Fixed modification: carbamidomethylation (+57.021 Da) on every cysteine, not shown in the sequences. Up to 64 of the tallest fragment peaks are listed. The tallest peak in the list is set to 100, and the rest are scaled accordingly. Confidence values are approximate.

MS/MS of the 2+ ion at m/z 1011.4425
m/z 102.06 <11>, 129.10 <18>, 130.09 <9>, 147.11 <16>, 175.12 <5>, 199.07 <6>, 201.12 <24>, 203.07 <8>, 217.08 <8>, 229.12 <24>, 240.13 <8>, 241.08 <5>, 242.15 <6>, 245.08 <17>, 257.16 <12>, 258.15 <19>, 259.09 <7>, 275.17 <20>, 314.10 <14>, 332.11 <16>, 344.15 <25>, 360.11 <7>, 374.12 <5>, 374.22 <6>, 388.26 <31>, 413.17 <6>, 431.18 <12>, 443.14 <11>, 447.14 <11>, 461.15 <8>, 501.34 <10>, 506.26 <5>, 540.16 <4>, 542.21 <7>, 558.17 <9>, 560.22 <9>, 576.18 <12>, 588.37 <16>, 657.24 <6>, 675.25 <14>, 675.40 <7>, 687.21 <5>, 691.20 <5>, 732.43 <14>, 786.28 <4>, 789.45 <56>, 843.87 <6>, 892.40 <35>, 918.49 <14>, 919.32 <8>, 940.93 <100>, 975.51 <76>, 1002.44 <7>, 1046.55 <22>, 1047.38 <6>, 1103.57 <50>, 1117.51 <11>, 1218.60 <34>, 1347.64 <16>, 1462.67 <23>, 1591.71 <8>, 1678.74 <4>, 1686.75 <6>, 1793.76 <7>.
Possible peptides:
1) VEDSEDEDGAGEGGSSLLQK	99%
Mods: none | Protein match: Protein KRI1 homolog (KRI1, Q8N9T8) | Protein positions: 168-187 | Protein's organism: Homo sapiens
Peak assignments:
147.11 → y(1) +K
275.17 → y(2) +Q
388.26 → y(3) +L
501.34 → y(4) +L
588.37 → y(5) +S
675.40 → y(6) +S
732.43 → y(7) +G
789.45 → y(8) +G
918.49 → y(9) +E
975.51 → y(10) +G
1046.55 → y(11) +A
1103.57 → y(12) +G
1218.60 → y(13) +D
1347.64 → y(14) +E
1462.67 → y(15) +D
1591.71 → y(16) +E
1678.74 → y(17) +S
1793.76 → y(18) +D
229.12 → b(2) +VE
344.15 → b(3) +D
431.18 → b(4) +S
560.22 → b(5) +E
675.25 → b(6) +D
919.32 → b(8) +ED
1047.38 → b(10) +GA
129.10 → y(1)-H2O
130.09 → y(1)-NH3
257.16 → y(2)-H2O
258.15 → y(2)-NH3
413.17 → b(4)-H2O
542.21 → b(5)-H2O
657.24 → b(6)-H2O
786.28 → b(7)-H2O
201.12 → a(2)
1002.44 → precursor-H2O^2
199.07 → SE-H2O internal
203.07 → DS internal
217.08 → SE internal
242.15 → LQ internal
245.08 → ED internal
314.10 → EDS-H2O internal
332.11 → EDS internal
360.11 → DED internal
374.12 → EDE internal
447.14 → DSED internal
461.15 → EDSE internal
102.06 → imm(E)

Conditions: Organism of origin: Homo sapiens. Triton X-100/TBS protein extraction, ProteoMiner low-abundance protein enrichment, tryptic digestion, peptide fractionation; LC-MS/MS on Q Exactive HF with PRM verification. Experimental condition: material: bladder tissue; method: LC-MS/MS, Q Exactive HF. The technique used to fragment the peptides was HCD.